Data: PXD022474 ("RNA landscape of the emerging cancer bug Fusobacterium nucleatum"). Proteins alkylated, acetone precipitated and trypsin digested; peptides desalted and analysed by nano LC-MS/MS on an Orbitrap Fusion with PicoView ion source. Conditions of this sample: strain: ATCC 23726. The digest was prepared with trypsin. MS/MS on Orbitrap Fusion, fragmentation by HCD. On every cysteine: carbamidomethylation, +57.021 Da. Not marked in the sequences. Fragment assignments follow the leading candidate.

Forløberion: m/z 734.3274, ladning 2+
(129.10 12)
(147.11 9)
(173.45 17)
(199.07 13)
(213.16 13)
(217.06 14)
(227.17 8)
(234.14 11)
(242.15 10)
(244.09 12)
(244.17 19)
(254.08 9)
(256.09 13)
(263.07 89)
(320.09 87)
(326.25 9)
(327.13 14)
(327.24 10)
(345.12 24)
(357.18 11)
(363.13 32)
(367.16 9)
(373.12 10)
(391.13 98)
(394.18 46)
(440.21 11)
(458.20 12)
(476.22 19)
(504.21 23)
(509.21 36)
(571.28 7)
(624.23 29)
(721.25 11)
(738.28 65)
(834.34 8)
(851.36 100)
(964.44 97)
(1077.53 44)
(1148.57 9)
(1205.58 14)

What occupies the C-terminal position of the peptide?
Lysine, K.

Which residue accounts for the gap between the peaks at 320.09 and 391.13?
A gap of 71.04 fits alanine (A), residue mass 71.04.

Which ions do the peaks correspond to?
129.10 is y1-H2O, 147.11 is y1, 199.07 is b2-CH4SO, 234.14 is y2, 242.15 is int. GAI, 244.09 is int. DGA, 256.09 is b3-CH4SO, 263.07 is b2, 320.09 is b3, 327.13 is b4-CH4SO, 357.18 is int. DGAI, 363.13 is a4, 373.12 is b4-H2O, 391.13 is b4, 394.18 is y3, 440.21 is b5-CH4SO, 476.22 is a5, 504.21 is b5, 509.21 is y4, 624.23 is y5, 721.25 is y6-NH3, 738.28 is y6, 834.34 is y7-NH3, 851.36 is y7, 964.44 is y8, 1077.53 is y9, 1148.57 is y10, 1205.58 is y11

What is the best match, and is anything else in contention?
1. M[Oxidation]DGAIILNDDCSK - 99%

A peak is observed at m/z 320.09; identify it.
m/z 320.09 is b3: the first 3 residues (MDG), charge 1+.

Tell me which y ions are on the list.
y1, y2, y3, y4, y5, y6, y7, y8, y9, y10 and y11.